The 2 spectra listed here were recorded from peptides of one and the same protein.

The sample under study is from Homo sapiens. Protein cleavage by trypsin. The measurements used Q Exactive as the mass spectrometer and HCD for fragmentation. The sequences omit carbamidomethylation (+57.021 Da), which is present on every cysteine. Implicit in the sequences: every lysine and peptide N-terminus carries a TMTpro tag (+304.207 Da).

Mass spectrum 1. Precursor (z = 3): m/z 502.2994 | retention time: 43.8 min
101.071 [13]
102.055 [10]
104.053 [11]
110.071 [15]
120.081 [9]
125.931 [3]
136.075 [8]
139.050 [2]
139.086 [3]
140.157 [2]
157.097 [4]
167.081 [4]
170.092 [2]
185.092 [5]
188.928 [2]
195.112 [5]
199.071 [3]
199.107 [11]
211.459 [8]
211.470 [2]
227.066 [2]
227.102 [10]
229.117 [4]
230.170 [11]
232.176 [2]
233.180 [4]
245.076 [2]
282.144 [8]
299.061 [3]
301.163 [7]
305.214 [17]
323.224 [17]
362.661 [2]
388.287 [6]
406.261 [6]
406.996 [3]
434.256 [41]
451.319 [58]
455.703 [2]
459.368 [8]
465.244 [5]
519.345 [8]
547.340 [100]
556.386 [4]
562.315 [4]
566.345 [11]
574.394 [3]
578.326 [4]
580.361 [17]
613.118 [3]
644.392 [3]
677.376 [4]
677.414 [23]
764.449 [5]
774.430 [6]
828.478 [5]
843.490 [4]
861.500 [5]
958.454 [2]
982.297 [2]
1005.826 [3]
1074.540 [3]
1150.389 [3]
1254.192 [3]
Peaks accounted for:
y1+ 451.32
y2+ 580.36
y3+ 677.41
y4+ 764.45
y5+ 861.50
b1+ 434.26
b2+ 547.34
b3+ 644.39
b5+ 828.48
y5-H2O+ 843.49
a1+ 406.26
a2+ 519.35
int. PS-CO 157.10
int. PS-H2O 167.08
int. PS 185.09
int. PP 195.11
int. PE-CO 199.11
int. PE 227.10
int. PPS 282.14
immonium E 102.06
tag ion 305.21
Peptide call: ELPPSPEK
Estimated confidence: 0.99

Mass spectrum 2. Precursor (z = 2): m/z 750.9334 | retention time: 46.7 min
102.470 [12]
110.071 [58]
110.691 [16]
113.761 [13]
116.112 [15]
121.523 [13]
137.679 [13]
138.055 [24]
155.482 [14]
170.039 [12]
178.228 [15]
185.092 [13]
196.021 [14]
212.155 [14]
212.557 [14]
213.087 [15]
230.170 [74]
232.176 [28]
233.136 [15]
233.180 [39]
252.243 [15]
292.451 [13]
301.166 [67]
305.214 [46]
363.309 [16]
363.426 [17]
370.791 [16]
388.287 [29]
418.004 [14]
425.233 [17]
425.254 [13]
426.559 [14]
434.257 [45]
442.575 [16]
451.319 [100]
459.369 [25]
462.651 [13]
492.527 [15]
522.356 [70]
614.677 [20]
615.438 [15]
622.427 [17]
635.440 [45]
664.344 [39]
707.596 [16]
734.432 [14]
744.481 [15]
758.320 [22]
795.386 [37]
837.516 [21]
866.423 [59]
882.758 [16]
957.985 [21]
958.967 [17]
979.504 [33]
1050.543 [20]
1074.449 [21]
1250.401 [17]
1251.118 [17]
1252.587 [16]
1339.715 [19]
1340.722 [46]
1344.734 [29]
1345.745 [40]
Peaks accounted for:
y1+ 451.32
y2+ 522.36
y3+ 635.44
y5+ 837.52
b1+ 434.26
b3+ 664.34
b4+ 795.39
b5+ 866.42
b6+ 979.50
b7+ 1050.54
tag ion 305.21
Peptide call: ETEMALAK
Estimated confidence: 0.99

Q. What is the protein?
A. Microtubule-associated protein 4 (MAP4, P27816).

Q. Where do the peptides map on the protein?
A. ETEMALAK (255-262), ELPPSPEK (692-699).

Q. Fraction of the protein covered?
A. 1% of the protein: 16 of 1152 residues.